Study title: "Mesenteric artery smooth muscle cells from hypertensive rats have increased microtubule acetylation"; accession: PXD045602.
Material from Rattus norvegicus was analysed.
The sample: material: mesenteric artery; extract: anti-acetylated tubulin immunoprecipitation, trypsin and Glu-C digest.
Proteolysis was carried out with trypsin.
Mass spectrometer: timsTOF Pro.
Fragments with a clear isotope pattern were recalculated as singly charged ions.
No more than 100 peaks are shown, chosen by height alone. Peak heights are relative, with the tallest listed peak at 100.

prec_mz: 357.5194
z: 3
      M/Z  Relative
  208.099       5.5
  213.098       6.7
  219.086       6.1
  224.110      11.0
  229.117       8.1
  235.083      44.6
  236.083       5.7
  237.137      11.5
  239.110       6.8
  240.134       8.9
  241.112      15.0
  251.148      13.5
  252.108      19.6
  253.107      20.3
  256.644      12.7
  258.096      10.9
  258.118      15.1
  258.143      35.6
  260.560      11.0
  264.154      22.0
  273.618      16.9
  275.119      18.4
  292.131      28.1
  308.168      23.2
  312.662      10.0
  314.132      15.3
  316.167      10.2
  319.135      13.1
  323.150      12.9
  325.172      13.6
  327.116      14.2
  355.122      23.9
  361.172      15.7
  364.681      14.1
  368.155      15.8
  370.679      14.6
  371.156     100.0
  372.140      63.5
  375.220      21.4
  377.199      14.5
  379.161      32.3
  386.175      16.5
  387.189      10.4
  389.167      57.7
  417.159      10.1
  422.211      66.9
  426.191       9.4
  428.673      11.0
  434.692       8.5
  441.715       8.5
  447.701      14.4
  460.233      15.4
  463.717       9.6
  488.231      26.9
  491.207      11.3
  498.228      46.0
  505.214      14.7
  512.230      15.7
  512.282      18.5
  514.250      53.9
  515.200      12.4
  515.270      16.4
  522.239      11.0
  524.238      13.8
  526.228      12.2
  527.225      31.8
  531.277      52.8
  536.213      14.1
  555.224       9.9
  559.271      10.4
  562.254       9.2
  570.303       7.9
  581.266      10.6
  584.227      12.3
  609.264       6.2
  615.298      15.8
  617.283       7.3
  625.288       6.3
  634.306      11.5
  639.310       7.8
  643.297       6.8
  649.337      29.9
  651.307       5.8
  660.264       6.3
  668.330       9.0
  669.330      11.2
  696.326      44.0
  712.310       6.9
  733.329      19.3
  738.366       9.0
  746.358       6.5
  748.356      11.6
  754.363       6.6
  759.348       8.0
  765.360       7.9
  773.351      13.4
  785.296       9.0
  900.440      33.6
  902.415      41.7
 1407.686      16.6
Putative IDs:
  GLHNHHVEK (0.95)
Mods: none | Calculated mass: 1069.5417 Da | Precursor error: -5.0 ppm | Intensity explained: 22% | Bond coverage: 5 of 8 | Precursor neutral mass: 1069.536 Da | Cleavage: one end was not made by the enzyme | Residues the ladder does not order: G1-L2, V7-K9
Fragment assignments:
- 375.220: y(3) +VEK
- 512.282: y(4) +H
- 256.644: y(4)²⁺
- 649.337: y(5) +H
- 325.172: y(5)²⁺
- 900.440: y(7) +HN
- 308.168: b(3) +GLH
- 422.211: b(4) +N
- 559.271: b(5) +H
- 696.326: b(6) +H
- 258.143: y(2)-H2O
- 316.167: y(5)-H2O²⁺
- 746.358: y(6)-NH3
- 441.715: y(7)-H2O²⁺
- 531.277: a(5)
- 668.330: a(6)